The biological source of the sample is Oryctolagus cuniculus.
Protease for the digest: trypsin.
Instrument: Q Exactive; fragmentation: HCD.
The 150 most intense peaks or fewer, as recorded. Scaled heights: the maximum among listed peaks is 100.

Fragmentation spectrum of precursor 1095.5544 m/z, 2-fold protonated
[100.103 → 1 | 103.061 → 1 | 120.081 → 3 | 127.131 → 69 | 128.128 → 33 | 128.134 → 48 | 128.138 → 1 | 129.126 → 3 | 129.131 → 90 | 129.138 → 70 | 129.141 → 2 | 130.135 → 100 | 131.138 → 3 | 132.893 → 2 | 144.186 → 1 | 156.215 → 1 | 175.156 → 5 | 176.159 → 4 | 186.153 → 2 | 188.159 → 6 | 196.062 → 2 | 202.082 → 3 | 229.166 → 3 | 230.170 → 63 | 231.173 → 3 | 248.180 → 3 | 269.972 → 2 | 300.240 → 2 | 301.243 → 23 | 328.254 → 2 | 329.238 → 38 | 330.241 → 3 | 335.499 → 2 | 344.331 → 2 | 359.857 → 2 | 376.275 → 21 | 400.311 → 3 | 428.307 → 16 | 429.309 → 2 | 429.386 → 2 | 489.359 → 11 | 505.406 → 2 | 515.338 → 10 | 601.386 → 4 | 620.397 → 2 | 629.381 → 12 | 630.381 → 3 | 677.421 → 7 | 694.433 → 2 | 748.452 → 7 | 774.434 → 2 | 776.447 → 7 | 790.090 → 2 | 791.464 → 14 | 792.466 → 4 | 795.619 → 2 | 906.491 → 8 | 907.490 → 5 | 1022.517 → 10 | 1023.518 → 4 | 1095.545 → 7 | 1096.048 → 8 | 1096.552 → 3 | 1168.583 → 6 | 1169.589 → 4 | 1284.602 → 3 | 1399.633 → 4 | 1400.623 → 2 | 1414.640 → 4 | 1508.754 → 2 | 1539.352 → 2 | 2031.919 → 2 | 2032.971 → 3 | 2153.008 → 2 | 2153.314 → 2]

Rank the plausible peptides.
[TMT6plex]-VVSNFMDFDDNGMLK[TMT6plex], probability 99%

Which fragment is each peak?
120.08 → imm(F)
127.13 → reporter ion
128.13 → reporter ion
128.13 → reporter ion
128.14 → reporter ion
129.13 → reporter ion
129.13 → reporter ion
129.14 → reporter ion
129.14 → reporter ion
130.14 → reporter ion
131.14 → reporter ion
202.08 → internal SN
230.17 → cleaved tag
231.17 → cleaved tag 13C
301.24 → a1
329.24 → b1
330.24 → b1 13C
376.28 → y1
400.31 → a2
428.31 → b2
429.31 → b2 13C
489.36 → y2
515.34 → b3
601.39 → a4
620.40 → y3
629.38 → b4
630.38 → b4 13C
677.42 → y4
748.45 → a5
774.43 → y5-NH3
776.45 → b5
791.46 → y5
792.47 → y5 13C
906.49 → y6
907.49 → y6 13C
1022.52 → b7
1023.52 → b7 13C
1095.55 → prec^2+
1096.05 → prec^2+ 13C
1096.55 → prec^2+ 13C2
1168.58 → y8
1169.59 → y8 13C
1284.60 → b9
1399.63 → b10
1414.64 → y10

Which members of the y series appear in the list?
y1, y2, y3, y4, y5, y6, y8 and y10.

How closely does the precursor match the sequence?
A theoretical m/z of 1095.5524 puts the error at +1.8 ppm.